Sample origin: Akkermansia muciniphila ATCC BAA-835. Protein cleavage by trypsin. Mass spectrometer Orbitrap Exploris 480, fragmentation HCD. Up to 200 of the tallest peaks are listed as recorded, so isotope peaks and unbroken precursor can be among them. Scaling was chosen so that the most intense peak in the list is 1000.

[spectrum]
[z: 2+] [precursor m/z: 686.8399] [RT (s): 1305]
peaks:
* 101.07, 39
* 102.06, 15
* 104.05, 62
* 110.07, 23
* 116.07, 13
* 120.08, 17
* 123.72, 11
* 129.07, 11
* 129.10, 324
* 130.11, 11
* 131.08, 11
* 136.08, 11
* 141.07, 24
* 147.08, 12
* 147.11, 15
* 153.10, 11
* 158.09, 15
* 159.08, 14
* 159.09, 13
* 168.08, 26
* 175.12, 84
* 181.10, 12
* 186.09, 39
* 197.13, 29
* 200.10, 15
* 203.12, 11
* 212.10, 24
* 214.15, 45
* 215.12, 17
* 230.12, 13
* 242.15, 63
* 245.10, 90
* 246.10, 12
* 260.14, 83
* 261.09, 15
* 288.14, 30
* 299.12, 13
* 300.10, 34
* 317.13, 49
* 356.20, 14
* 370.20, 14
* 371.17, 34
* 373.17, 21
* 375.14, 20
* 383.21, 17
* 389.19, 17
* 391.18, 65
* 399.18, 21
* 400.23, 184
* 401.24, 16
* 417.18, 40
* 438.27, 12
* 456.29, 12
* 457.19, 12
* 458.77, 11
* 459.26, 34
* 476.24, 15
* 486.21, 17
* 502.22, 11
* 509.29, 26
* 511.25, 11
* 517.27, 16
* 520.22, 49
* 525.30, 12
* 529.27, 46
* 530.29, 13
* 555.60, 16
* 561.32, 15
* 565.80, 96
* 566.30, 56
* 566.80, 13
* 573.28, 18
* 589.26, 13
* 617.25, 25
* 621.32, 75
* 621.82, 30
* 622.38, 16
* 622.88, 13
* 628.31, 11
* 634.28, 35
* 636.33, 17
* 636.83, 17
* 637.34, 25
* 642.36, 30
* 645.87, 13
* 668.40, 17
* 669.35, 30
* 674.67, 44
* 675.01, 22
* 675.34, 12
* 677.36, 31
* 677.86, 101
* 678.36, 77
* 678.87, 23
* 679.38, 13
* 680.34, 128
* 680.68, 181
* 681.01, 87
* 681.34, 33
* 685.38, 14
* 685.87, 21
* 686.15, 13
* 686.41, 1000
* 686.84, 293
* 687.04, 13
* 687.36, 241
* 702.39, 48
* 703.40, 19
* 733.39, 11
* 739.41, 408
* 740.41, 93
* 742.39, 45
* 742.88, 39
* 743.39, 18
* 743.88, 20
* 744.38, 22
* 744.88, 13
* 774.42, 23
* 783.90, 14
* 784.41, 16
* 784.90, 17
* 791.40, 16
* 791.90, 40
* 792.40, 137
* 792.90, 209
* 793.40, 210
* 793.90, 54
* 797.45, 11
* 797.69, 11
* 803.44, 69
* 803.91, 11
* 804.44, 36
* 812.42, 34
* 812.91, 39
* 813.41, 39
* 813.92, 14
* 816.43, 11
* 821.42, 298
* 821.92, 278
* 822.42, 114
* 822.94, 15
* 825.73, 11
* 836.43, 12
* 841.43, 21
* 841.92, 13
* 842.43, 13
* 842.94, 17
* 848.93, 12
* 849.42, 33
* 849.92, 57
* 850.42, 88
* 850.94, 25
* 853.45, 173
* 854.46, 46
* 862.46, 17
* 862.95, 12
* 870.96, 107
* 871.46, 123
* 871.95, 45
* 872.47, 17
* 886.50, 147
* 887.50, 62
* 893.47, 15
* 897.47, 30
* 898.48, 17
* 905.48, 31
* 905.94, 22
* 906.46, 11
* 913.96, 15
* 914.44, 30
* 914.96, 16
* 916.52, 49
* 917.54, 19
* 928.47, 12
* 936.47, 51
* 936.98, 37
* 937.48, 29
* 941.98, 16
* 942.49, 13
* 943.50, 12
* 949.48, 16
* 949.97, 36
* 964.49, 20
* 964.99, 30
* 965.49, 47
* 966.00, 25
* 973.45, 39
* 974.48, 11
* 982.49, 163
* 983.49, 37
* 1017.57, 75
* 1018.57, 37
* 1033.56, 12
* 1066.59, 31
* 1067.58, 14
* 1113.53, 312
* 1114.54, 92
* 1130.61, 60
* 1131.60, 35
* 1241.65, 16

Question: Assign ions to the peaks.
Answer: 175.12 (y1 +R), 400.23 (y4 +PAG), 529.27 (y5 +E), 642.36 (y6 +L), 739.41 (y7 +P), 853.45 (y8 +N), 982.49 (y9 +E), 1113.53 (y10 +M), 621.32 (y11++ +K), 260.14 (b2 +MK), 391.18 (b3 +M), 520.22 (b4 +E), 973.45 (b8), 158.09 (y1-NH3), 383.21 (y4-NH3), 964.49 (y9-H2O), 373.17 (b3-H2O), 502.22 (b4-H2O), 686.84 (prec++), 102.06 (immonium E), 104.05 (immonium M), 401.24 (y4 iso1), 621.82 (y11++ iso1), 740.41 (y7 iso1), 854.46 (y8 iso1), 983.49 (y9 iso1), 1114.54 (y10 iso1)

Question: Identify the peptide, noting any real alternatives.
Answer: MKMENPLEPAGR
Confidence: 0.99
Probable second peptide in the scan: GALLTLTGKEAAAR (2+, m/z 686.40): 129.07 (b2), 242.15 (b3), 517.27 (y5), 702.39 (y7), 803.44 (y8), 916.52 (y9), 1017.57 (y10)